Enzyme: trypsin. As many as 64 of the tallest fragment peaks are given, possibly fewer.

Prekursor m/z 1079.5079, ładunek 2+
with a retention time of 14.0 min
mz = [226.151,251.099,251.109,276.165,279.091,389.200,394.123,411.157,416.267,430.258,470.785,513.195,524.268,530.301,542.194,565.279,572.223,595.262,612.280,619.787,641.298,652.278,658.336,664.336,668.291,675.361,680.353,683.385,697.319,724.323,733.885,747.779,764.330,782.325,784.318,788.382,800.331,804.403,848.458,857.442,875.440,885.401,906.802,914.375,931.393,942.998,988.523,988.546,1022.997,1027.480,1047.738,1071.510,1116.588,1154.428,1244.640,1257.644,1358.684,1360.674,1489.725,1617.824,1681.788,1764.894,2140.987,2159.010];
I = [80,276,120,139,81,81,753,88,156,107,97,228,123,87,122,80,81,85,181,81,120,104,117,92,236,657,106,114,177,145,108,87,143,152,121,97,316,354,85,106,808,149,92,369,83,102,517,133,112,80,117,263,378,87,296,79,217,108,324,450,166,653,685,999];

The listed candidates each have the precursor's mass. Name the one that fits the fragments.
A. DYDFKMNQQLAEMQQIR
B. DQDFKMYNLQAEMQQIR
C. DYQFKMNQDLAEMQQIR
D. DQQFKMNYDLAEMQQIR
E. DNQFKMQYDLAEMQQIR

A, which is DYDFKMNQQLAEMQQIR.

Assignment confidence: secure, 99%
Ion assignments: {"a2": 251.099, "b3": 394.123, "y3": 416.267, "y5-NH3": 658.336, "y5": 675.361, "b6-H2O": 782.325, "b6": 800.331, "y6": 804.403, "y7-H2O": 857.442, "y7": 875.440, "b7": 914.375, "y8": 988.523, "y9": 1116.588, "y10": 1244.640, "y11": 1358.684, "y12": 1489.725, "y13": 1617.824, "y14": 1764.894}